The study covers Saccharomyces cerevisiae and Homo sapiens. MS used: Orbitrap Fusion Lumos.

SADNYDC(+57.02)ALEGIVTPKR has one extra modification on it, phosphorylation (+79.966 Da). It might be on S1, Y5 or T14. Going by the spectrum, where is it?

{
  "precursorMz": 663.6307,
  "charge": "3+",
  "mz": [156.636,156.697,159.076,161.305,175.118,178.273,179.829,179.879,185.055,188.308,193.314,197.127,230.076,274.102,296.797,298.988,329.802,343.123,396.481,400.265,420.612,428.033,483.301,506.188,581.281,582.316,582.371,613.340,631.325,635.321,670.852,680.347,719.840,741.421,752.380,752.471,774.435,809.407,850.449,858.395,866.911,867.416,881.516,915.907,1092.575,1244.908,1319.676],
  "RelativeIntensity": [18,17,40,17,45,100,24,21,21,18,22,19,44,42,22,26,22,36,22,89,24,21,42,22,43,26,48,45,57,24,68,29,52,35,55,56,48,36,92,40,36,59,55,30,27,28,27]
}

T14 carries the modification: SADNYDC(+57.02)ALEGIVT(+79.97)PKR. What is seen for y_4 at 581.281, y_12²⁺ at 719.840 and y_7 at 850.449 fits T14 and does not fit Y5. Looking at y_4 at 581.281, y_12²⁺ at 719.840 and y_7 at 850.449, the match is with T14, not with S1.

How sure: 99%
Explained peaks: 159.076 b_2, 175.118 y_1, 230.076 int DN, 274.102 b_3, 400.265 y_3, 483.301 y_4-H3PO4, 581.281 y_4, 582.316 y_10²⁺, 582.371 y_5-H3PO4, 613.340 y_11-H3PO4²⁺, 670.852 y_12-H3PO4²⁺, 680.347 y_5, 719.840 y_12²⁺, 752.380 y_13-H3PO4²⁺, 752.471 y_7-H3PO4, 809.407 y_14-H3PO4²⁺, 850.449 y_7, 858.395 y_14²⁺, 866.911 y_15-H3PO4²⁺, 867.416 y_15-H3PO4²⁺ iso1, 881.516 y_8-H3PO4, 915.907 y_15²⁺, 1092.575 y_9